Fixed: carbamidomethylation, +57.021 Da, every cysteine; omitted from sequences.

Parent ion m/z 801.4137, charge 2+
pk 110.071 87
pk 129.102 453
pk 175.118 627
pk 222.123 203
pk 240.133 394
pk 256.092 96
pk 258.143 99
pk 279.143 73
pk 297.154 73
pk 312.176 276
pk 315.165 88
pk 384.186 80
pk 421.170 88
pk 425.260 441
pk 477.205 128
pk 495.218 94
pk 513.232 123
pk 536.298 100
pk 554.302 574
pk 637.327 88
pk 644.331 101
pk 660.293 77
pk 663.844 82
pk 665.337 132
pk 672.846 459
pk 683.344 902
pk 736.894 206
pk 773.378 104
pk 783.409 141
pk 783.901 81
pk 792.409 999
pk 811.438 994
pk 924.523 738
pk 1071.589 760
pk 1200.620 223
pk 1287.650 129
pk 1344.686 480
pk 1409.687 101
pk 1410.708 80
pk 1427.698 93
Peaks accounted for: parent-H2O²⁺ = 792.409 | y6 = 811.438 | y5 = 683.344 | y8 = 1071.589 | y7 = 924.523 | y1 = 175.118 | y4 = 554.302 | y11 = 1344.686 | y11²⁺ = 672.846 | y3 = 425.260 | b2-H2O = 240.133 | y2 = 312.176 | y9 = 1200.620 | y12²⁺ = 736.894 | y5-H2O = 665.337 | b5-H2O = 513.232 | b7-H2O = 773.378 | b12-H2O = 1409.687 | y10²⁺ = 644.331 | y8²⁺ = 536.298 | b2 = 258.143 | b12 = 1427.698 | int GSEF = 421.170 | b3 = 315.165 | H immonium = 110.071 | y11-H2O²⁺ = 663.844 | b4-H2O = 384.186 | b6-H2O = 660.293 | b3-H2O = 297.154
Likeliest peptide: EKGSEFLKEELHR [high, 99%]
Elemental formula: C70H112N20O23; Error: -5.0 ppm; Backbone bonds with an ion: 12 of 12; Protein's organism: Homo sapiens; Observed mass: 1600.813 Da

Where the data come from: Material from Homo sapiens was analysed. Proteolytic enzyme: trypsin. Frag. method: HCD.